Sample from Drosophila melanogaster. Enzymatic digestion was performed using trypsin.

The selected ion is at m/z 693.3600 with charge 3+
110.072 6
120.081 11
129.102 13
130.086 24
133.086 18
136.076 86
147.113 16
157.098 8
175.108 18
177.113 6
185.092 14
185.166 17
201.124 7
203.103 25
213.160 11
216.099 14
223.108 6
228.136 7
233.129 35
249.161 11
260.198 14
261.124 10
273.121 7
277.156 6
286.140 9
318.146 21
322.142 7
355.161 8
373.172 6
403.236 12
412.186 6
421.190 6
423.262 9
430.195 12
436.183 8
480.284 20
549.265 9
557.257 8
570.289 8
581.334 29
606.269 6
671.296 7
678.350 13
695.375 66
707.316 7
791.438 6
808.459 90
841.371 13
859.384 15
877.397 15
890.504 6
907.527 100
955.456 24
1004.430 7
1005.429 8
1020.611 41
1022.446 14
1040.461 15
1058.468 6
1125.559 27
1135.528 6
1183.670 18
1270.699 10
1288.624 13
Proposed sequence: TTTSTTNTSYIVLNTGYLK
Confidence in the match: 99%
PTMs: none; Calculated mass: 2077.0579 Da; Precursor error: +0.1 ppm; Intensity explained: 70%; From protein: LD04844p (Dmel\CG1572, Q9VYX8); Taxon: Drosophila melanogaster; Observed mass: 2077.058 Da
Marked peaks: 907.527 y8, 808.459 y7, 136.076 Y immonium, 695.375 y6, 1020.611 y9, 581.334 y5, 203.103 b2, 130.086 y1-NH3, 480.284 y4, 1183.670 y10, 175.108 a2, 185.166 int(IV-CO), 147.113 y1, 1040.461 b10-H2O, 877.397 b9-H2O, 216.099 int(TN), 260.198 y2, 185.092 b2-H2O, 678.350 y6-NH3, 129.102 y1-H2O, 213.160 int(IV), 249.161 int(YI-CO), 1270.699 y11, 423.262 y3, 286.140 b3-H2O, 436.183 int(NTGY), 273.121 int(NTG), 322.142 int(TGY), 707.316 b7, 228.136 int(LN), 890.504 y8-NH3, 277.156 int(YI), 1058.468 b10, 791.438 y7-NH3, 373.172 b4-H2O